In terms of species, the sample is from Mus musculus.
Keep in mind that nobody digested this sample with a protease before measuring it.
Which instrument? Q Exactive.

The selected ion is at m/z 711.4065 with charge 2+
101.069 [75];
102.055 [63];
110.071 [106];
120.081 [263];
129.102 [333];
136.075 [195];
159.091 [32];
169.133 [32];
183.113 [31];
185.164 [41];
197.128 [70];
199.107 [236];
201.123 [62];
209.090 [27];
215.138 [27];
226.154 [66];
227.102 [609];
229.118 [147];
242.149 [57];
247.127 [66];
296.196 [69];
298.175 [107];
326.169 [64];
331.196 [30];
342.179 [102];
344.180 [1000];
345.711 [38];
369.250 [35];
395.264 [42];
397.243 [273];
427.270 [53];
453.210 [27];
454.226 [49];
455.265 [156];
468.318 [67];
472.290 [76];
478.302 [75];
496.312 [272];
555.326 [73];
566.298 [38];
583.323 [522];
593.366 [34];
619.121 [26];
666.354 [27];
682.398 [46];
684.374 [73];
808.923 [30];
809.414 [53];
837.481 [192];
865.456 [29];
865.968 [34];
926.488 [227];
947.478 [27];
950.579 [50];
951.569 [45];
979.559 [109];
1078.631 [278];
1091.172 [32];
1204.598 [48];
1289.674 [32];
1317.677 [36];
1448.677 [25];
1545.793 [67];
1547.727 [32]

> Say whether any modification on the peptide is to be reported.
No, nothing to report.

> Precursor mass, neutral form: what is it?
Neutral mass: 1420.798 Da; formula: (m/z − 1.00728) × 2.

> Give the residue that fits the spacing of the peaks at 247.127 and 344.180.
gap=97.053; residue=proline (P); residue mass=97.053

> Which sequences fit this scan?
TPVVVPPFLQPEV [99%]

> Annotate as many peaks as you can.
y3 (344.18) | internal PE (227.10) | internal PPFLQ (583.32) | b10 (1078.63) | b4 (397.24) | b5 (496.31) | F immonium (120.08) | b2 (199.11) | y8 (926.49) | b8 (837.48) | internal PPFL (455.27) | y2-18 (229.12) | b3 (298.18) | internal PPF (342.18) | b5-18 (478.30) | Q immonium (101.07) | internal PV (197.13) | internal PVV (296.20) | a5 (468.32) | y2 (247.13) | y3-18 (326.17) | E immonium (102.06) | internal LQ (242.15) | b9 (950.58) | y4-18 (454.23) | internal PVVV (395.26) | a4 (369.25) | b6 (593.37) | internal PV-28 (169.13) | internal PE-18 (209.09)

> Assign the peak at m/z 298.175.
The signal at m/z 298.175 is annotated b3: the first 3 residues (TPV), charge 1+.

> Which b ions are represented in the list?
b2, b3, b4, b5, b6, b8, b9 and b10.